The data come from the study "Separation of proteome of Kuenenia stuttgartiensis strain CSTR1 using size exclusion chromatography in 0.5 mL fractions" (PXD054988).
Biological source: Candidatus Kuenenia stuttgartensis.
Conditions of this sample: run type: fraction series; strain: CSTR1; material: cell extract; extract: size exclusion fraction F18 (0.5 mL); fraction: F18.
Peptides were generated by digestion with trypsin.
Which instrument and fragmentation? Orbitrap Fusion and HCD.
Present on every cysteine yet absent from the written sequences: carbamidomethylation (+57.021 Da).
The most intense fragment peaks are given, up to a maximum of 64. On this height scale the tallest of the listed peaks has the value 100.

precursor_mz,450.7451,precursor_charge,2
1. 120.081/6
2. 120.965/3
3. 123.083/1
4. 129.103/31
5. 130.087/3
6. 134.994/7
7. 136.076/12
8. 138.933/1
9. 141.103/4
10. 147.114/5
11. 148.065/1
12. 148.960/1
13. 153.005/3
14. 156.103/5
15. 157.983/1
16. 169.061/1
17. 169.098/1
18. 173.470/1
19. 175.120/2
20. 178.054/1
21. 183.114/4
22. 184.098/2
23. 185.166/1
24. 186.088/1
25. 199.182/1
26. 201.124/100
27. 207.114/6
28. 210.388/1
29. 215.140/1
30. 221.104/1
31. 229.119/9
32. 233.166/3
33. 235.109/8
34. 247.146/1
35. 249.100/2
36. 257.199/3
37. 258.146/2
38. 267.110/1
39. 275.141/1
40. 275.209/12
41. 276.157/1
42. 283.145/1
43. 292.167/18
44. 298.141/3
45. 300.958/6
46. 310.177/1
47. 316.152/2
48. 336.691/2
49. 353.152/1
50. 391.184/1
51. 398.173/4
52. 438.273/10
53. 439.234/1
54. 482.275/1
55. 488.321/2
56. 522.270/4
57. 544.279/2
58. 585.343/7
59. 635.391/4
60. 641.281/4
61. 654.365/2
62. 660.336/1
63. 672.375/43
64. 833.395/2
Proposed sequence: DISFYKK, 98%
Modified residues: none | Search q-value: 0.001 | Precursor neutral mass: 899.476 Da | Residues the ladder does not order: D1-I2
Identified fragments:
1. 120.081/6 F immonium
2. 120.965/3 unassigned
3. 123.083/1 unassigned
4. 129.103/31 y1-H2O
5. 130.087/3 y1-NH3
6. 134.994/7 unassigned
7. 136.076/12 Y immonium
8. 138.933/1 unassigned
9. 141.103/4 unassigned
10. 147.114/5 y1
11. 148.065/1 unassigned
12. 148.960/1 unassigned
13. 153.005/3 unassigned
14. 156.103/5 unassigned
15. 157.983/1 unassigned
16. 169.061/1 unassigned
17. 169.098/1 unassigned
18. 173.470/1 unassigned
19. 175.120/2 unassigned
20. 178.054/1 unassigned
21. 183.114/4 unassigned
22. 184.098/2 unassigned
23. 185.166/1 unassigned
24. 186.088/1 unassigned
25. 199.182/1 unassigned
26. 201.124/100 a2
27. 207.114/6 int SF-CO
28. 210.388/1 unassigned
29. 215.140/1 unassigned
30. 221.104/1 unassigned
31. 229.119/9 b2
32. 233.166/3 unassigned
33. 235.109/8 int SF
34. 247.146/1 unassigned
35. 249.100/2 unassigned
36. 257.199/3 y2-H2O
37. 258.146/2 unassigned
38. 267.110/1 unassigned
39. 275.141/1 unassigned
40. 275.209/12 y2
41. 276.157/1 unassigned
42. 283.145/1 unassigned
43. 292.167/18 int YK
44. 298.141/3 b3-H2O
45. 300.958/6 unassigned
46. 310.177/1 unassigned
47. 316.152/2 b3
48. 336.691/2 y5^2
49. 353.152/1 unassigned
50. 391.184/1 unassigned
51. 398.173/4 int SFY
52. 438.273/10 y3
53. 439.234/1 int FYK
54. 482.275/1 unassigned
55. 488.321/2 unassigned
56. 522.270/4 unassigned
57. 544.279/2 unassigned
58. 585.343/7 y4
59. 635.391/4 unassigned
60. 641.281/4 unassigned
61. 654.365/2 y5-H2O
62. 660.336/1 unassigned
63. 672.375/43 y5
64. 833.395/2 unassigned